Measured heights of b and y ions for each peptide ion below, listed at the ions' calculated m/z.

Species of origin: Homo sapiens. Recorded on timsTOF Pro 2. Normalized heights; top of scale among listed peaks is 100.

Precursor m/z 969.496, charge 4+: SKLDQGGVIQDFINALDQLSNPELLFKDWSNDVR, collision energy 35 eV
510.249|55 y8^2
571.296|42 b11^2
572.304|9 b5
590.289|10 y5
644.830|29 b12^2
758.394|35 b14^2
776.369|76 y6
785.415|23 b8
793.912|10 b15^2
850.454|28 b16^2
866.936|9 y14^2
910.452|100 y15^2
966.994|67 y16^2
971.997|45 b18^2
1028.539|10 b19^2
1031.024|32 y17^2
1088.537|27 y18^2
1145.079|9 y19^2
1180.598|90 y20^2
1237.619|19 y21^2
1294.161|11 y22^2
1355.208|50 b25^2
1401.737|21 b13

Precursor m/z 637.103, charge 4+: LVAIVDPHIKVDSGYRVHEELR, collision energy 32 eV
284.197|47 b3
288.203|12 y2
623.320|100 y10^2
680.834|45 y11^2
683.347|22 y5
730.368|56 y12^2
794.416|46 y13^2
850.958|73 y14^2
968.013|78 y16^2
1025.527|47 y17^2
1075.061|12 y18^2
1129.600|14 b20^2

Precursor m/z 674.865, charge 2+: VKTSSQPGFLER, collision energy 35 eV
228.171|66 b2
304.162|13 y2
329.218|42 b3
631.341|70 b6
718.388|100 y6
846.447|14 y7
933.479|29 y8
1020.511|62 y9
1121.559|13 y10

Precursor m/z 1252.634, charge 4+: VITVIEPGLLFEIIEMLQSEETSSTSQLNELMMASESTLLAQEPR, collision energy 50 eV
272.172|43 y2
314.207|27 b3
401.214|45 y3
413.276|100 b4
526.360|38 b5
529.273|70 y4
600.310|80 y5
655.403|58 b6
713.394|12 y6
826.478|27 y7
927.526|44 y8
1014.558|26 y9
1124.551|44 y20^2
1143.600|49 y10
1230.632|14 y11
1262.107|13 y23^2
1301.670|13 y12
1377.152|33 y25^2
1424.840|12 b13
1441.673|27 y26^2
1549.219|23 y28^2

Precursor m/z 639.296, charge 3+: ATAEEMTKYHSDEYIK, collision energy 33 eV
423.260|47 y3
446.214|100 y7^2
527.746|83 y8^2
552.303|27 y4
591.793|11 y9^2
625.280|61 b11^2
642.317|11 y10^2
667.330|12 y5
707.837|49 y11^2
734.303|21 b7
754.362|11 y6
772.359|57 y12^2
836.880|11 y13^2
872.398|24 y14^2
891.421|23 y7
1025.461|11 b9
1054.484|25 y8
1182.579|26 y9
1283.627|26 y10
1414.667|11 y11

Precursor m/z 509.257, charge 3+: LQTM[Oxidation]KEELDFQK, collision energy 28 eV
275.171|27 y2
422.240|13 y3
537.267|100 y4
552.766|50 b9^2
592.287|48 y9^2
618.328|43 b5
642.811|55 y10^2
650.351|33 y5
690.329|89 b11^2
779.393|10 y6
876.413|75 b7
908.436|11 y7
1036.531|34 y8

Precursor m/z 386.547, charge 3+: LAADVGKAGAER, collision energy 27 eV
344.690|39 y7^2
432.220|44 y4
503.257|100 y5
631.352|35 y6
655.377|16 b7
688.374|61 y7
787.442|18 y8
902.469|6 y9

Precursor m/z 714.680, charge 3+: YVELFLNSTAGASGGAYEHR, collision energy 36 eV
263.139|33 b2
312.178|38 y2
392.182|80 b3
395.186|78 y7^2
438.702|40 y8^2
441.220|35 y3
505.266|49 b4
538.249|57 y11^2
588.773|22 y12^2
604.284|42 y4
632.289|23 y13^2
652.334|45 b5
675.321|10 y5
689.311|35 y14^2
732.342|20 y6
745.853|23 y15^2
789.364|37 y7
819.387|64 y16^2
876.396|100 y8
940.450|10 y18^2
947.433|22 y9
966.493|12 b8
1004.454|92 y10
1075.492|11 y11
1176.539|24 y12
1263.571|62 y13
1377.614|21 y14
1637.767|11 y16

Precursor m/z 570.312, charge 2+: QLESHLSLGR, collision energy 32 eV
242.150|32 b2
345.224|46 y3
432.257|100 y4
545.341|40 y5
682.399|77 y6
708.367|14 b6
769.432|41 y7
795.400|12 b7
898.474|65 y8